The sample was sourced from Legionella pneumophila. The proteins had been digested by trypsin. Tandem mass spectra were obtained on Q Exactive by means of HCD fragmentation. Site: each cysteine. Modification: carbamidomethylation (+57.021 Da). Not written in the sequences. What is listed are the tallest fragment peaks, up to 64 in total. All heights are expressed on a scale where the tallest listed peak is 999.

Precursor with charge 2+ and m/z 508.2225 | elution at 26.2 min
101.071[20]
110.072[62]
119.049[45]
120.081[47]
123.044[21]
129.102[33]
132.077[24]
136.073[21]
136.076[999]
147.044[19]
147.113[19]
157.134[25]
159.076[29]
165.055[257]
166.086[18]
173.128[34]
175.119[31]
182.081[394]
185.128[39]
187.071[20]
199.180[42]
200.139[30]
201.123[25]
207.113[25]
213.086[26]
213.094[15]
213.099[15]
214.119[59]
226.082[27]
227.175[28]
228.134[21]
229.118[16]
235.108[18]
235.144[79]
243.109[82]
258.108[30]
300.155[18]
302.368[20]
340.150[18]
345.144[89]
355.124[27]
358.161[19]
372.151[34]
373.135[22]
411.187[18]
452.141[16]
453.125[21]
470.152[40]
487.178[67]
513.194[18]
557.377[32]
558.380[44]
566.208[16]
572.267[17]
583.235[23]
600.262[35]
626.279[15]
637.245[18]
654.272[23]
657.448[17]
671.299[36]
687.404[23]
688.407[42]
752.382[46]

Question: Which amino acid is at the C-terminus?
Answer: That is tyrosine (Y).

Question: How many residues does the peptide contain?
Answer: A total of 8 residues.

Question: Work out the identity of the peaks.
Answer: 101.07 is imm Q | 136.08 is imm Y | 157.13 is int(LA-CO) | 182.08 is y1+ | 185.13 is int(LA) | 201.12 is int(DL-CO) | 207.11 is int(AY-CO) | 226.08 is b2-NH3+ | 229.12 is int(DL) | 235.11 is int(AY) | 243.11 is b2+ | 258.11 is int(QE) | 300.16 is int(DLA) | 340.15 is int(EDL-H2O) | 345.14 is y2+ | 355.12 is b3-NH3+ | 358.16 is int(EDL) | 372.15 is b3+ | 373.14 is int(QED) | 470.15 is b4-NH3+ | 487.18 is b4+ | 572.27 is a5+ | 583.24 is b5-NH3+ | 600.26 is b5+ | 626.28 is y5-H2O+ | 654.27 is b6-NH3+ | 671.30 is b6+

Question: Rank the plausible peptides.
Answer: NQEDLAYY
Posterior probability: 99%

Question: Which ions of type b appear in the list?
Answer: b2, b3, b4, b5 and b6.

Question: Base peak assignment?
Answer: m/z 136.076 represents imm Y, namely the immonium ion of tyrosine.